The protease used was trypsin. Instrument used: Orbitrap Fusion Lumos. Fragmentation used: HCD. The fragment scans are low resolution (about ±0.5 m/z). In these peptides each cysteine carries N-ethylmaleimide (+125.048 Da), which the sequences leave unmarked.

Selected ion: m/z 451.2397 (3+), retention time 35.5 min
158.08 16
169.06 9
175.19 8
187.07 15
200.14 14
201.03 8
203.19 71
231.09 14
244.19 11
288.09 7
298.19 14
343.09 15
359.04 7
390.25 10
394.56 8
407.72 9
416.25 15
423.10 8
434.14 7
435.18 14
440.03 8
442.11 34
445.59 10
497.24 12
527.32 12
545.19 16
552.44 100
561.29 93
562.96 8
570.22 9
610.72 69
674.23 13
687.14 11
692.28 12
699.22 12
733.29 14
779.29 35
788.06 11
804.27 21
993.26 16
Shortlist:
* MVQDVSFELRK - secure
Modified residues: none
Chemical formula: C59H98N16O18S
Calculated monoisotopic mass: 1350.6966 Da
Mass error: +0.5 ppm
Explained intensity: 61%
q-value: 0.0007
Neutral mass: 1350.697 Da
Residues whose order the peaks leave open: L9-K11
Assignments:
203.19: a2
231.09: b2
359.04: b3
390.25: y6++
407.72: y10+++
416.25: y3
440.03: y7++
497.24: y8++
545.19: y4
552.44: y9-H2O++
561.29: y9++
610.72: y10++
692.28: y5
779.29: y6
993.26: y8